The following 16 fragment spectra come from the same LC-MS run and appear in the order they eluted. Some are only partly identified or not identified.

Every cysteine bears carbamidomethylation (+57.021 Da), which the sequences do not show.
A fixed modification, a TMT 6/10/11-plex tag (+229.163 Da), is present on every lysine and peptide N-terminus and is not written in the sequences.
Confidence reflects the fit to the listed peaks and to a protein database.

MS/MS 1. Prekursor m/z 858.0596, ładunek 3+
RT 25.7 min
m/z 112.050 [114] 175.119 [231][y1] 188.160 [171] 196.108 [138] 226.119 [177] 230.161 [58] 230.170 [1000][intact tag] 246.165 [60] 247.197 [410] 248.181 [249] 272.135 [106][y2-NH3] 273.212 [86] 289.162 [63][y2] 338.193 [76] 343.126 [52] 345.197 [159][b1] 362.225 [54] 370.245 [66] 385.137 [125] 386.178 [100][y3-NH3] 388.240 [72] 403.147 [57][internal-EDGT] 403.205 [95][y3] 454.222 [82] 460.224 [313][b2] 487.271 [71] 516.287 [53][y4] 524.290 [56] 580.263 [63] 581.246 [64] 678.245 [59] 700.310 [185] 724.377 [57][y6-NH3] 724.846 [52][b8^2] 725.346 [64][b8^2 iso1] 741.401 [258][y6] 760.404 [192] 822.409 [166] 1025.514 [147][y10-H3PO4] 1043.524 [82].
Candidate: DDKEEEEDGTGS[Phospho]PQLNNR as its M+1 isotope, leaning, 80% or DDKEEEEDGT[Phospho]GSPQLNNR as its M+1 isotope, doubtful, 10%
The fragments leave the site open.
Measured neutral mass: 2571.157 Da (M+1 peak)

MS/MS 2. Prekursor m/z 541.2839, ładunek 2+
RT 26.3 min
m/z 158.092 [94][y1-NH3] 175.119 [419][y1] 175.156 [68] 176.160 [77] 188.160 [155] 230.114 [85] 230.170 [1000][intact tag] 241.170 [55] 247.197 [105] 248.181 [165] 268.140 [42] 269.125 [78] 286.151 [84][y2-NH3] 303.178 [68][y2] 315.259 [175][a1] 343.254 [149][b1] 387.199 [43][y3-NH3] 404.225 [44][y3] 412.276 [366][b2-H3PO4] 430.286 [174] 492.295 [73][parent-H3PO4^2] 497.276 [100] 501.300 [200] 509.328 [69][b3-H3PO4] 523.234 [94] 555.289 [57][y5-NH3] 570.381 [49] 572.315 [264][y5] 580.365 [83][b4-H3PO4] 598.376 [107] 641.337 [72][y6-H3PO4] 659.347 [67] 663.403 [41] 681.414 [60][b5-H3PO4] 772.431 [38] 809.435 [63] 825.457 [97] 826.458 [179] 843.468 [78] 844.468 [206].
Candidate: LS[Phospho]PATQR, confident, 99%
Calculated mass: 1080.5532 Da; Precursor error: +0.1 ppm; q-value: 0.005; Measured neutral mass: 1080.553 Da; Specificity: one end was not made by the enzyme; Order not shown by the fragments: P3-A4

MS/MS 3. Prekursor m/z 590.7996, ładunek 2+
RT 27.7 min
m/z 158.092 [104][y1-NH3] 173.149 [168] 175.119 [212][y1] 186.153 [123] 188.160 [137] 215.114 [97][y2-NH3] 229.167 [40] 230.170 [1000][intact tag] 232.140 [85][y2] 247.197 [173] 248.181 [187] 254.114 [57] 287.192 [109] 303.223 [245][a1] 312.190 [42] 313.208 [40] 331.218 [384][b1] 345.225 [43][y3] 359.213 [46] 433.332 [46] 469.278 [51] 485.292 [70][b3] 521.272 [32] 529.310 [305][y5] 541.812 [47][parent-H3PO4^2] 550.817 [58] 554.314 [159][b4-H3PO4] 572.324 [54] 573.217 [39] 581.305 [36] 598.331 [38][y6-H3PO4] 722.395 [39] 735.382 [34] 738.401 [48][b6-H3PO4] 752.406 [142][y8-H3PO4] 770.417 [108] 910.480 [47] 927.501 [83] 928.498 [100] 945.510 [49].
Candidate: TPGS[Phospho]PSLGR, fairly confident, 95% or TPGSPS[Phospho]LGR, doubtful, 5%
The fragments leave the site open.
Calculated mass: 1179.5852 Da; Precursor error: -0.5 ppm; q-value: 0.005; Measured neutral mass: 1179.585 Da; Specificity: one end was not made by the enzyme; Order not shown by the fragments: P2-G3, P5-S6

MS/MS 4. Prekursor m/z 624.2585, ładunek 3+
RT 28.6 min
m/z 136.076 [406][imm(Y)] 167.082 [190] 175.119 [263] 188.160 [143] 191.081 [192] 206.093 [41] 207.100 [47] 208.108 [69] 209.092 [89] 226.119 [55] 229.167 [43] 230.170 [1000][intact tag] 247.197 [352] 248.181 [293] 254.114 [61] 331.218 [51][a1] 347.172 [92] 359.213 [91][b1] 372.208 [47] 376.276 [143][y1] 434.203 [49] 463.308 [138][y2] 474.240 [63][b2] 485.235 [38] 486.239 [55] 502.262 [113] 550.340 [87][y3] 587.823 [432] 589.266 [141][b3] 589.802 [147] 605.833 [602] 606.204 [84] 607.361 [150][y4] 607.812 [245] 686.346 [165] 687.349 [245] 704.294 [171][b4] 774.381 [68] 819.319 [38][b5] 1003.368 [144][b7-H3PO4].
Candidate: EDDDDS[Phospho]DYGSSK, leaning, 75% or EDDDDSDY[Phospho]GSSK, doubtful, 20%
The fragments leave the site open.
Measured neutral mass: 1869.754 Da

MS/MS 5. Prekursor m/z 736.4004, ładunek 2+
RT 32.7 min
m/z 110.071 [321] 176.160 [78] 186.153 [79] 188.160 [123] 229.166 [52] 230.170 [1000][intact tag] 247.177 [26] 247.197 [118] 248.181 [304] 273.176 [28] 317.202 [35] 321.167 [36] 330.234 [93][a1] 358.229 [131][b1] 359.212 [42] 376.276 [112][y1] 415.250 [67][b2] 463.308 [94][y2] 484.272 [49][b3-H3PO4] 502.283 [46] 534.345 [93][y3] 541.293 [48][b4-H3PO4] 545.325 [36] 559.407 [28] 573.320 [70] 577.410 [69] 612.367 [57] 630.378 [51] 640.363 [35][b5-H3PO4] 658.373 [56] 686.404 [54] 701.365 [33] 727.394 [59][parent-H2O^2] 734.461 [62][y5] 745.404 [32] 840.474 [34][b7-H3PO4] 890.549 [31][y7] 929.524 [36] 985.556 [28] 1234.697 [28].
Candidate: QGS[Phospho]GVSLASK, fairly confident, 90% or QGSGVS[Phospho]LASK, doubtful, 5%
The fragments leave the site open.
Calculated mass: 1470.7849 Da; Precursor error: +0.9 ppm; Measured neutral mass: 1470.786 Da; Specificity: one end was not made by the enzyme; Order not shown by the fragments: G4-V5, S6-L7

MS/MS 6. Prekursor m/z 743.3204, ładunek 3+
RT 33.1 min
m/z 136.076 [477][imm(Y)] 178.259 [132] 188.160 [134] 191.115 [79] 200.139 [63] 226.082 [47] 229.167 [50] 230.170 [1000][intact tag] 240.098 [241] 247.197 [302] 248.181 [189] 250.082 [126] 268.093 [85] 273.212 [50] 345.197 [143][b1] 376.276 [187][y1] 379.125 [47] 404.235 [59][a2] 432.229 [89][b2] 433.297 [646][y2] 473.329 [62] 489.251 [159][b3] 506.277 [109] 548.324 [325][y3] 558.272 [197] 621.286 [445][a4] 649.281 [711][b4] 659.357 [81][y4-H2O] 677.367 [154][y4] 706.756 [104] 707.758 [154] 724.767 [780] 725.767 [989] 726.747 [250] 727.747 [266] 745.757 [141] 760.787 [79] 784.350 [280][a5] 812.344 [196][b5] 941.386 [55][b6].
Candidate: DSGCYES[Phospho]SENLEN[Deamidated]GK, fairly confident, 85%
Calculated mass: 2226.9394 Da; Precursor error: +0.0 ppm; Measured neutral mass: 2226.939 Da; Order not shown by the fragments: S7-L11

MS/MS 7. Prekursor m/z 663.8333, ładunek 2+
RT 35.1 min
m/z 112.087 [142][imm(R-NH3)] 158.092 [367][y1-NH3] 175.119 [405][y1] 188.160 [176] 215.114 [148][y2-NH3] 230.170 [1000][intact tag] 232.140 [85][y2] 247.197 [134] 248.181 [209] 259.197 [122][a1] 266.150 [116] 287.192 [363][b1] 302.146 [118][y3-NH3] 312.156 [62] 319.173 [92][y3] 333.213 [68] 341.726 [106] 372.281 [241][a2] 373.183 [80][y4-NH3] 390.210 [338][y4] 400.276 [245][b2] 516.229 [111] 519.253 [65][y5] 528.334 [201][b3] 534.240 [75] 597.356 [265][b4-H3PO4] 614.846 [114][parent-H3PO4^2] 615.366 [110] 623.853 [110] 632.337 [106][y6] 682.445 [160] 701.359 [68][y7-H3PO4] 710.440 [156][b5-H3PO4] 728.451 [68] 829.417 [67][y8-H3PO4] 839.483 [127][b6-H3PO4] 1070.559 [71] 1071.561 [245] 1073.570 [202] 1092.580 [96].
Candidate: GLQS[Phospho]LEASGR, confident, 99%
Calculated mass: 1325.6543 Da; Precursor error: -1.7 ppm; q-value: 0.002; Measured neutral mass: 1325.652 Da; Specificity: one end was not made by the enzyme; Order not shown by the fragments: none

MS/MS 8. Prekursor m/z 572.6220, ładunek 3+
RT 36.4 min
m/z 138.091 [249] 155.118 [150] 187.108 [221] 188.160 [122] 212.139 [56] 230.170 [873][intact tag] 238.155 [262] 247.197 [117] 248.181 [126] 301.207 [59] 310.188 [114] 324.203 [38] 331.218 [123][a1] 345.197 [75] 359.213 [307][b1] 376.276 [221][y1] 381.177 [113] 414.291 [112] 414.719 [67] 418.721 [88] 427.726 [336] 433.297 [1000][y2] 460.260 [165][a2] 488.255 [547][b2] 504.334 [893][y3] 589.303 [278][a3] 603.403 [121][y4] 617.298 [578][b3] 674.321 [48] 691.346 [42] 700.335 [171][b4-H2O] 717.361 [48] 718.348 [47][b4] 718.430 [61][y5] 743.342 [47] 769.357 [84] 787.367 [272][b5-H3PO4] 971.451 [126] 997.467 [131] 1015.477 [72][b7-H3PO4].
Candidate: EEETS[Phospho]IDVAGK, fairly confident, 95%
Calculated mass: 1714.8432 Da; Precursor error: +0.6 ppm; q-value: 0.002; Measured neutral mass: 1714.844 Da; Order not shown by the fragments: S5-I6

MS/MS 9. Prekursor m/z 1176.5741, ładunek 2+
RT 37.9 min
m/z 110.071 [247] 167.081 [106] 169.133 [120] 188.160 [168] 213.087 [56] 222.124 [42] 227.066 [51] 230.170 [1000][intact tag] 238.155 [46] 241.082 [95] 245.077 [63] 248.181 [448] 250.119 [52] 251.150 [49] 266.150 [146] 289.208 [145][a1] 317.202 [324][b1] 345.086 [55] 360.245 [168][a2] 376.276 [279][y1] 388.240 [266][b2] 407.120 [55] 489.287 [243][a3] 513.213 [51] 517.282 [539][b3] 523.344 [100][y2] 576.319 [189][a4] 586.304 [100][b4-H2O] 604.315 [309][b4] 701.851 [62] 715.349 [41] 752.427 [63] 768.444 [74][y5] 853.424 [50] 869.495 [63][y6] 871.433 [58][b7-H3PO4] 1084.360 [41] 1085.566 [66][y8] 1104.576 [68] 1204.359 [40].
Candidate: SAESPTS[Phospho]PVTSETGSTFK as its M+1 isotope, leaning, 65% or SAESPT[Phospho]SPVTSETGSTFK as its M+1 isotope, doubtful, 20% or SAESPTSPVTS[Phospho]ETGSTFK as its M+1 isotope, doubtful, 5%
The fragments leave the site open.
Measured neutral mass: 2351.134 Da (M+1 peak)

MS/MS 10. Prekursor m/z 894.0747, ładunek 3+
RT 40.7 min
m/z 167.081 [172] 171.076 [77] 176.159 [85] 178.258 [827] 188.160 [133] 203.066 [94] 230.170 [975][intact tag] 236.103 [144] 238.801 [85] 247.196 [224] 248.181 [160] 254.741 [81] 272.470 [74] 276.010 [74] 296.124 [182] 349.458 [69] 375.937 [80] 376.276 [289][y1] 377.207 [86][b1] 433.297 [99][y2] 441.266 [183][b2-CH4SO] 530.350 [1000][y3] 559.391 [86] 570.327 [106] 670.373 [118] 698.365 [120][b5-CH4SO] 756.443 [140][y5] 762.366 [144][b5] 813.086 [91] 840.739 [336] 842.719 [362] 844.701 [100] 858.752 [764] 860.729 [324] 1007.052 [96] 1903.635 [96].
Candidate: M[Oxidation]QAGQ[Deamidated]IS[Phospho]VQS[Phospho]SEPSSPEPGK as its M+1 isotope, doubtful, 30% or M[Oxidation]Q[Deamidated]AGQIS[Phospho]VQS[Phospho]SEPSSPEPGK as its M+1 isotope, doubtful, 25% or M[Oxidation]QAGQIS[Phospho]VQSSEPSS[Phospho]PEPGK as its M+2 isotope, doubtful, 5%
Measured neutral mass: 2679.202 Da (M+1 peak)

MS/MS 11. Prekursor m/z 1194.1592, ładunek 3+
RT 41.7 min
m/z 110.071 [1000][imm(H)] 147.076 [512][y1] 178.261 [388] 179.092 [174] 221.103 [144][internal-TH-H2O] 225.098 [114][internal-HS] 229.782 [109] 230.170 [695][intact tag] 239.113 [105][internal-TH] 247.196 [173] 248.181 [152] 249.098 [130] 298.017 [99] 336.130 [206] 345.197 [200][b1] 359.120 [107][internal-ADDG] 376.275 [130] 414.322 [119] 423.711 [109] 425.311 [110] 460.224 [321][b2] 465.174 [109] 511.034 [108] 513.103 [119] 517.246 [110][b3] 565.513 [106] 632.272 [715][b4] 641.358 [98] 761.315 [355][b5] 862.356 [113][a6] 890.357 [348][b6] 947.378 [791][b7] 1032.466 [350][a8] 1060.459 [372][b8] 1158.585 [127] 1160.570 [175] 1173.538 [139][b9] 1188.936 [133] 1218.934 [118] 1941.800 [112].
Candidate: DDGDEEGLLTHSEEELEHS[Phospho]QDTDADDGALQ as its M+1 isotope, doubtful, 30% or DDGDEEGLLTHS[Phospho]EEELEHSQDTDADDGALQ as its M+1 isotope, doubtful, 25% or DDGDEEGLLT[Phospho]HSEEELEHSQDTDADDGALQ as its M+1 isotope, doubtful, 20% or DDGDEEGLLTHSEEELEHSQDT[Phospho]DADDGALQ as its M+1 isotope, doubtful, 15%
The fragments leave the site open.
Measured neutral mass: 3579.456 Da (M+1 peak)

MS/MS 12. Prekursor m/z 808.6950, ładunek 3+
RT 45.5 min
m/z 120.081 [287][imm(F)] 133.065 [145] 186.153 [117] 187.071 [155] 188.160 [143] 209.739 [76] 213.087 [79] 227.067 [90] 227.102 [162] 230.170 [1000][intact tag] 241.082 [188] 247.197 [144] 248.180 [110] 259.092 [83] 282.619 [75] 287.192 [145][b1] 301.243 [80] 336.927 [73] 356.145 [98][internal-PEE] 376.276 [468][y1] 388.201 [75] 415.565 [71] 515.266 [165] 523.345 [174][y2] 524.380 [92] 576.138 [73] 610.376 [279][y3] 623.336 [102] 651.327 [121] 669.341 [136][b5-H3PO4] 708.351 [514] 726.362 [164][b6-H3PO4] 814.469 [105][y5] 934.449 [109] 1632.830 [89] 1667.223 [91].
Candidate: GPSS[Phospho]EGPEEEDGEGFSFK as its M+1 isotope, tentative, 50% or GPS[Phospho]SEGPEEEDGEGFSFK as its M+1 isotope, tentative, 40%
The fragments leave the site open.
Measured neutral mass: 2423.063 Da (M+1 peak)

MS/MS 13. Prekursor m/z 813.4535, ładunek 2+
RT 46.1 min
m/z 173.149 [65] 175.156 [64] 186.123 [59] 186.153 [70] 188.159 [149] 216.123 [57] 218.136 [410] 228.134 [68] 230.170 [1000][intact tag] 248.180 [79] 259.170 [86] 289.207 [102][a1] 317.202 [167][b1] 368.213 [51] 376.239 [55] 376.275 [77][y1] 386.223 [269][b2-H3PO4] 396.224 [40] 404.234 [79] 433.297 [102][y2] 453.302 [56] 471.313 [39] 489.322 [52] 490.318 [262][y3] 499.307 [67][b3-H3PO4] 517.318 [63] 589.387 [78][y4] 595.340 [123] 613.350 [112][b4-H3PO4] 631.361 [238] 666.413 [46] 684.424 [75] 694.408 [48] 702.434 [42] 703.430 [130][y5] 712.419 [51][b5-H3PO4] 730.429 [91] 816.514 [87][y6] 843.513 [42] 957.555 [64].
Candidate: SS[Phospho]LNVLNVGGK, confident, 98%
Calculated mass: 1624.8955 Da; Precursor error: -1.9 ppm; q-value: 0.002; Measured neutral mass: 1624.892 Da; Specificity: one end was not made by the enzyme; Order not shown by the fragments: S2-V5

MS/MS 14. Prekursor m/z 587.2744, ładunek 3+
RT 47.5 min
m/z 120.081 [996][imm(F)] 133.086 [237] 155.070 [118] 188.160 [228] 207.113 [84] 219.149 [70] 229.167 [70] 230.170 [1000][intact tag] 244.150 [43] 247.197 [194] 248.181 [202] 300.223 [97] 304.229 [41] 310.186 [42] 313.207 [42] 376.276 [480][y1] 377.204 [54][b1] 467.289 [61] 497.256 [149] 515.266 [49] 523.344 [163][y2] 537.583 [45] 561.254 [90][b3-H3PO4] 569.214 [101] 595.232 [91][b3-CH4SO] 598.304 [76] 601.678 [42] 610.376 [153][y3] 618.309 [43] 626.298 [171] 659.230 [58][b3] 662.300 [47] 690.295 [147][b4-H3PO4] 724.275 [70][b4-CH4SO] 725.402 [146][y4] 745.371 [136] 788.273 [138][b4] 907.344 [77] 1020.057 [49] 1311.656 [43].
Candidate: M[Oxidation]S[Phospho]DEFVDSFK as its M+1 isotope, confident, 99%
Calculated mass: 1757.7989 Da; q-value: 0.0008; Measured neutral mass: 1758.801 Da (M+1 peak); Order not shown by the fragments: S2-D3, F5-V6

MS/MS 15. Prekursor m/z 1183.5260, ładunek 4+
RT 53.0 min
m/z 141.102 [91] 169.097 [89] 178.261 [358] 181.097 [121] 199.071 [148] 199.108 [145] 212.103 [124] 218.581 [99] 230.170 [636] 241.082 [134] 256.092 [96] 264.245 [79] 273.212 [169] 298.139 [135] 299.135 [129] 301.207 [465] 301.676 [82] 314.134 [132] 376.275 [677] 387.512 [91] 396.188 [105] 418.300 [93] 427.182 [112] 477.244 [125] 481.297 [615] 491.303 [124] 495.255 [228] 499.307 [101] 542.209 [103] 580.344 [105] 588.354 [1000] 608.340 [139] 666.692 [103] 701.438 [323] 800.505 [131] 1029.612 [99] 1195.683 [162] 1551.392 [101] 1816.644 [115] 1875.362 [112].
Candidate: no confident match
Measured neutral mass: 4730.075 Da

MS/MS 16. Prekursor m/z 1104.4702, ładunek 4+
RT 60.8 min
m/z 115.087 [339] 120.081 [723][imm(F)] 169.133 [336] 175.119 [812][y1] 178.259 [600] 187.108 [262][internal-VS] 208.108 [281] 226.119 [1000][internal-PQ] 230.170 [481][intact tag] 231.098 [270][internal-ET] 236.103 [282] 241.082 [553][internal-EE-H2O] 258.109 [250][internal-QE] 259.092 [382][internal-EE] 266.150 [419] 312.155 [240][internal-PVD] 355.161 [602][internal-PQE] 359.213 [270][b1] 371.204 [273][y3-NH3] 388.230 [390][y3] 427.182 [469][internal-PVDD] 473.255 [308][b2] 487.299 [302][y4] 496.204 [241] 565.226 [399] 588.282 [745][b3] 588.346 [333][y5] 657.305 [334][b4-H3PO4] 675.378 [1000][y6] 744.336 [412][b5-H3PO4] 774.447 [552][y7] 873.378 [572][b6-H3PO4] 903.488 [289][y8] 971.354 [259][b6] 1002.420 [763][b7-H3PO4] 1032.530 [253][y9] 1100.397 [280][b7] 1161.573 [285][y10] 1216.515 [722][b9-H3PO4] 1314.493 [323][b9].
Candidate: ENDS[Phospho]SEEVDVFQGSS[Phospho]PVDDIPQEETEEEEVSTVNVR as its M+2 isotope, tentative, 50% or ENDS[Phospho]SEEVDVFQGS[Phospho]SPVDDIPQEETEEEEVSTVNVR as its M+2 isotope, doubtful, 15% or ENDSS[Phospho]EEVDVFQGSS[Phospho]PVDDIPQEETEEEEVSTVNVR as its M+2 isotope, doubtful, 10% or ENDS[Phospho]SEEVDVFQGSSPVDDIPQEET[Phospho]EEEEVSTVNVR as its M+2 isotope, doubtful, 10%
The fragments leave the site open.
Measured neutral mass: 4413.852 Da (M+2 peak)

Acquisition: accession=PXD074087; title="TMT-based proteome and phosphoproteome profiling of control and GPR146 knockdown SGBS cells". Organism(s): Homo sapiens. The study asks how the orphan receptor GPR146 shapes protein abundance and phosphorylation signalling in human SGBS preadipocytes. Control and GPR146 knockdown cells (three replicates each) were multiplexed with TMT6plex and analysed as total proteome input and as TiO2-enriched phosphopeptides, each fractionated by high-pH reversed phase. Urea lysis, TCEP/chloroacetamide, Lys-C/trypsin digestion, HLB desalting; TiO2 phosphopeptide enrichment; TMT6plex labelling, pooling, high-pH RP fractionation; nLC1000 with 50 cm EasySpray C18, 70 min gradient, Orbitrap Fusion Lumos DDA positive mode, HCD. Sample conditions: strain: SGBS; material: preadipocyte cells; extract: TiO2-enriched phosphopeptides; multiplexed conditions: control and GPR146 knockdown, 3 replicates each. Enzyme used for proteolysis: trypsin. Fragment spectra were generated by HCD and measured on Orbitrap Fusion Lumos.